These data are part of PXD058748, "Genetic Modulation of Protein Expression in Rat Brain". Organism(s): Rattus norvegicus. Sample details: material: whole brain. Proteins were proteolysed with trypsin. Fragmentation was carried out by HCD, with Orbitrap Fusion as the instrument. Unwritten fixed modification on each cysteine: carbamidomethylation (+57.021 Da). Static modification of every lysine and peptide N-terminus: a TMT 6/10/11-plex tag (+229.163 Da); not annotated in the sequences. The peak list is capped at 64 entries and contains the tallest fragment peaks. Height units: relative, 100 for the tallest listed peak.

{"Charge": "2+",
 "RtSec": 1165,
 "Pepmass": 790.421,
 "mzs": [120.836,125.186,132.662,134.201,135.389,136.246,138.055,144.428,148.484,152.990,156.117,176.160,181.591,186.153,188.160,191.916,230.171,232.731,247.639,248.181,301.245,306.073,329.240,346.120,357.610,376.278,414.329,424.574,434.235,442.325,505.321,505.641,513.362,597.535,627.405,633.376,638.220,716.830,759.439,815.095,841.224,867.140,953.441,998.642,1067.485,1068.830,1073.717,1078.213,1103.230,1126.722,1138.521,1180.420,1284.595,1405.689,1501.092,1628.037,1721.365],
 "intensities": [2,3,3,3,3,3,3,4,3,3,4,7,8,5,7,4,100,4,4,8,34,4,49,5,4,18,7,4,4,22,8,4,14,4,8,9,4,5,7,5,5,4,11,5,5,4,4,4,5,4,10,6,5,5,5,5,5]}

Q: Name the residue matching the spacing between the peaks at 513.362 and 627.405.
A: Taking the difference yields 114.043, in agreement with asparagine (N), residue mass 114.043.

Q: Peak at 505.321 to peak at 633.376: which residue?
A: Subtraction gives 128.055, which matches the residue mass of glutamine (Q) (128.059).

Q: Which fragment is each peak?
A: {"whole tag": 230.171, "a1": 301.245, "b1": 329.240, "int. ANC": 346.120, "y1": 376.278, "a2": 414.329, "b2": 442.325, "y2": 505.321, "b3": 513.362, "b4": 627.405, "y3": 633.376, "y5": 953.441, "y6": 1067.485, "y7": 1138.521}

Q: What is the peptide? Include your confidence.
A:
#1 VIANCCQEK: confident, 99%